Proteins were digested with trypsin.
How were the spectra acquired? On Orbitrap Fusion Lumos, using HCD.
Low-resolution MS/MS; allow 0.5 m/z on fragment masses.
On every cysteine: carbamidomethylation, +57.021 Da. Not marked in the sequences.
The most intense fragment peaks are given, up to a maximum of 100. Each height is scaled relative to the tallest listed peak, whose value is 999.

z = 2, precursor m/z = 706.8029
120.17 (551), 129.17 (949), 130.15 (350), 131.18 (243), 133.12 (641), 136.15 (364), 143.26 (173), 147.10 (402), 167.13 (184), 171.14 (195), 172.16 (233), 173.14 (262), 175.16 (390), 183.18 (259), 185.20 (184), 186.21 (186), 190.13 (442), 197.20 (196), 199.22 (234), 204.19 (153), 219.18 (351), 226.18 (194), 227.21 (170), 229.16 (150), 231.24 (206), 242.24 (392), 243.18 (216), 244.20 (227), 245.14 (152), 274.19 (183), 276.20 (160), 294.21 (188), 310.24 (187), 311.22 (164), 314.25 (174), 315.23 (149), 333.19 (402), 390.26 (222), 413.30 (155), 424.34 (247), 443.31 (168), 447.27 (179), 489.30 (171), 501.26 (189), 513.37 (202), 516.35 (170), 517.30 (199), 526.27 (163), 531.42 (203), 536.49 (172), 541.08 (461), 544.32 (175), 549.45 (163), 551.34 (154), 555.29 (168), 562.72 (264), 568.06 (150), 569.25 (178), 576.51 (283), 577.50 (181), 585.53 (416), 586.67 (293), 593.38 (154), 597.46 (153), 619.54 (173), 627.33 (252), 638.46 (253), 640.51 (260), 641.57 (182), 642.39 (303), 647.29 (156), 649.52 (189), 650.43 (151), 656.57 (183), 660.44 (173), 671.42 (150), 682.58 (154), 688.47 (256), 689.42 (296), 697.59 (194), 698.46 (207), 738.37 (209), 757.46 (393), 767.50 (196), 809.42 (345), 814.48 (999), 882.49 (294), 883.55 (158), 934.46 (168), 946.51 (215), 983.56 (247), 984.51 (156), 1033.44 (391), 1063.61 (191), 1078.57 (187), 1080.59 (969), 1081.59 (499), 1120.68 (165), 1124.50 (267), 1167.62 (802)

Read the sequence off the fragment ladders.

The precursor ion (m/z 706.8029, charge 2+) has a neutral mass of 1411.591 Da.

y series read C-terminus first; origin at water plus a proton (19.018):
y1 147.10: +128.08 = K/Q
y2 310.24: +163.14 = Y
y3 424.34: +114.10 = N
y5 638.46: +214.12 = possibly D + V, or L/I + T
y6 767.50: +129.04 = E
y7 882.49: +114.99 = D
y8 983.56: +101.07 = T
y9 1080.59: +97.03 = P
Subtract the last y ion from the whole peptide (MH+): 332.01 = an unread stretch

The b series goes from the N-terminus, and its starting value is a proton (1.007):
b2 173.14: +172.13 = possibly A + T, or D + G
b3 333.19: +160.05 = C(+57.02)
b5 531.42: +198.23 = possibly P + T, or V + V

The steps fix (172.13 Da)CPTDE(214.12 Da)NY(K/Q), where a mass stands for residues that they leave open.

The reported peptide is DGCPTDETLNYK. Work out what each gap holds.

172.13: DG, 172.048 by calculation
214.12: TL, 214.132 by calculation
Total: 1411.593 Da calculated, 1411.591 Da from the precursor.

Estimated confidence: 99%
Peak assignments: 147.10 is y(1); 310.24 is y(2); 424.34 is y(3); 638.46 is y(5); 767.50 is y(6); 882.49 is y(7); 983.56 is y(8); 1080.59 is y(9); 541.08 is y(9)++; 649.52 is y(11)++; 173.14 is b(2); 333.19 is b(3); 531.42 is b(5); 129.17 is y(1)-H2O; 513.37 is b(5)-H2O; 136.15 is Y immonium; 883.55 is y(7) isotope; 984.51 is y(8) isotope; 1081.59 is y(9) isotope